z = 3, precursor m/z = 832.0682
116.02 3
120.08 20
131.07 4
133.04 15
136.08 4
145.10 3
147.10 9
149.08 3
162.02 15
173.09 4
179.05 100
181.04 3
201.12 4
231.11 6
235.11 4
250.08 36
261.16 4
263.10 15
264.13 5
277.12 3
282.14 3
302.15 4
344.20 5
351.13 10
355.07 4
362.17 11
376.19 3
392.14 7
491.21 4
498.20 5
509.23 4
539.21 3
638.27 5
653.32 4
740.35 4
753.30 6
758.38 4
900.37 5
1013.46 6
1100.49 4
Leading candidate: FDVFEDFISPTTAAQTLLFTAC[Carbamidomethyl], probability 0.99
Modified residues: carbamidomethylation on C22; Mass error: +2.2 ppm; Explained intensity: 78%; Bonds covered: 12 of 21; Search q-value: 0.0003; Protein: Importin-7 (IPO7, O95373); Residues: 380-401; Taxon: Homo sapiens; Neutral mass: 2493.183 Da; Specificity: one end was not made by the enzyme; Order not shown by the fragments: F1-D2, P10-L18
Fragment ions: [(179.05, "y1"), (250.08, "y2"), (351.13, "y3"), (498.20, "y4"), (263.10, "b2"), (362.17, "b3"), (509.23, "b4"), (638.27, "b5"), (753.30, "b6"), (900.37, "b7"), (1013.46, "b8"), (1100.49, "b9"), (235.11, "a2"), (145.10, "int(TA-CO)"), (173.09, "int(TA)"), (201.12, "int(IS)"), (261.16, "int(FI)"), (277.12, "int(FE)"), (376.19, "int(VFE)"), (392.14, "int(FED)"), (491.21, "int(DVFE)"), (539.21, "int(FEDF)"), (120.08, "F immonium"), (133.04, "C(cam) immonium")]

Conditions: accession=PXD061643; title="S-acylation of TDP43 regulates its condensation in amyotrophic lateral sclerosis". This sample is of Homo sapiens origin. Sample details: strain: SH-SY5Y; material: cells; genotype: TurboID-TDP43 C244A mutant; extract: streptavidin pull-down. Digestion enzyme: trypsin. Instrument: Q Exactive; fragmentation: HCD.